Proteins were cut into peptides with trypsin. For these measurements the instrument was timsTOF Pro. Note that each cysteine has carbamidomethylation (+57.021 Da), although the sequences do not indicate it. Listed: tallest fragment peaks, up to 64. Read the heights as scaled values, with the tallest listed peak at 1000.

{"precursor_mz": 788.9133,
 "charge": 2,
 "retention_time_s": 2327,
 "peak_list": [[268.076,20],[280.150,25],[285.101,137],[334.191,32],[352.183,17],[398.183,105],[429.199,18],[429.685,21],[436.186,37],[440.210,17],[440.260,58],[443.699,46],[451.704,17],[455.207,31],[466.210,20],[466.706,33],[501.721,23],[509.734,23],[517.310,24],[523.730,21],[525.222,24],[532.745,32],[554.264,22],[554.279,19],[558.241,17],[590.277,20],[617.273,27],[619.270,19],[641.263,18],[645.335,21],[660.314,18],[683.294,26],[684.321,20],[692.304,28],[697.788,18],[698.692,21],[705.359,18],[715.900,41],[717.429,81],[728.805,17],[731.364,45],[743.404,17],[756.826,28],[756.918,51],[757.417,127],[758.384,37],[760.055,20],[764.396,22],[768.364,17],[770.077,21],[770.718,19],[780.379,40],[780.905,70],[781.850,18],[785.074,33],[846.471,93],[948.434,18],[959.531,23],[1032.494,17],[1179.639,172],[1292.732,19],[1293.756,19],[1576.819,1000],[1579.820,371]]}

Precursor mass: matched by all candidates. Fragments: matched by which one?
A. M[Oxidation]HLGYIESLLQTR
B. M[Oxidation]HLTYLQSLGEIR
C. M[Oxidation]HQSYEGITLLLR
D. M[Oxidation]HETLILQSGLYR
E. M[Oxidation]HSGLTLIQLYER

Final answer: A, M[Oxidation]HLGYIESLLQTR. b and y ion matches: 9 for A, 4 for B, 2 for C, 2 for D and 2 for E.

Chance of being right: 0.99
Peak identities:
285.101 → b2
398.183 → b3
455.207 → b4
517.310 → y4
717.429 → y6
731.364 → b6
756.918 → precursor-CH4SO²⁺
846.471 → y7
1179.639 → y10
1292.732 → y11
1576.819 → precursor